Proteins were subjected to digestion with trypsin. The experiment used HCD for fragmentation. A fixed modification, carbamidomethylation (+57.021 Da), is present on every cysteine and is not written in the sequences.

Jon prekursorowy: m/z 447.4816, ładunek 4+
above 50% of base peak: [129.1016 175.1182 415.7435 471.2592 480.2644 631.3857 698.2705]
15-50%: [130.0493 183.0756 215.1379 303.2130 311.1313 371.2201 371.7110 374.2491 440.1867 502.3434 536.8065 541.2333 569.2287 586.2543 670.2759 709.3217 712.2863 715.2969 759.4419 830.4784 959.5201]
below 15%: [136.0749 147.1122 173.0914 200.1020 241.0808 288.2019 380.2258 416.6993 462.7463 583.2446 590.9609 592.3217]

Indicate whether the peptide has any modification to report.
Yes, list carbamylation on the N-terminus.

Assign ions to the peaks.
175.1182: y1 +R
303.2130: y2 +K
374.2491: y3 +A
502.3434: y4 +K
631.3857: y5 +E
759.4419: y6 +Q
380.2258: y6 2+
830.4784: y7 +A
415.7435: y7 2+
959.5201: y8 +E
480.2644: y8 2+
536.8065: y9 2+ +I
586.2543: b4
715.2969: b5 +E
371.2201: y6-H2O 2+
371.7110: y6-NH3 2+
471.2592: y8-H2O 2+
592.3217: y10-H2O 2+
440.1867: b3-NH3
569.2287: b4-NH3
698.2705: b5-NH3
200.1020: internal AQ

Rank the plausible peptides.
* (carb)-QREEEIEAQEKAKR: 0.99

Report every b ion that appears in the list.
b4 and b5.

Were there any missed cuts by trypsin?
Missed cleavage count: 3; located after R2, K11 and K13.

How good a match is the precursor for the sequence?
Calculated m/z 447.4815 implies an error of +0.2 ppm.